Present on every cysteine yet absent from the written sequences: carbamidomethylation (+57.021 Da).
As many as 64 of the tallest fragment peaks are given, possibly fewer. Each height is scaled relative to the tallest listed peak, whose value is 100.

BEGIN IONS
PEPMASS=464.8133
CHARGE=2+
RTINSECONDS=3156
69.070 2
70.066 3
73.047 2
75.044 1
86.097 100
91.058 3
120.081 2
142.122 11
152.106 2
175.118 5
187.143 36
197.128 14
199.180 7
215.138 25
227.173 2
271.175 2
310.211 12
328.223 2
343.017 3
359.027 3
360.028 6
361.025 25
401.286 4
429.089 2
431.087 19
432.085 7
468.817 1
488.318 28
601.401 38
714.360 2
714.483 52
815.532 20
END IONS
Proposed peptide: ITLLSLLR 99%
Modified residues: none | Formula: C43H81N11O11 | Theoretical neutral mass: 927.6117 Da | Error: +0.4 ppm | Share of listed intensity explained: 79% | Taxon: Nezara viridula | Observed mass: 927.612 Da
Interpreted peaks:
- 175.118: y1
- 401.286: y3
- 488.318: y4
- 601.401: y5
- 714.483: y6
- 815.532: y7
- 215.138: b2
- 328.223: b3
- 271.175: y2-NH3
- 197.128: b2-H2O
- 310.211: b3-H2O
- 187.143: a2
- 199.180: internal-LL-CO
- 227.173: internal-LL
- 86.097: imm. L/I

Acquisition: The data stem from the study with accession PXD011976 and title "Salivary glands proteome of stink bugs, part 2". Derived from Nezara viridula. The sample: material: salivary glands; sex and stage: mature female; extract: soluble protein extract, trypsin digest. Protein cleavage by trypsin. The instrument used was Q Exactive Plus.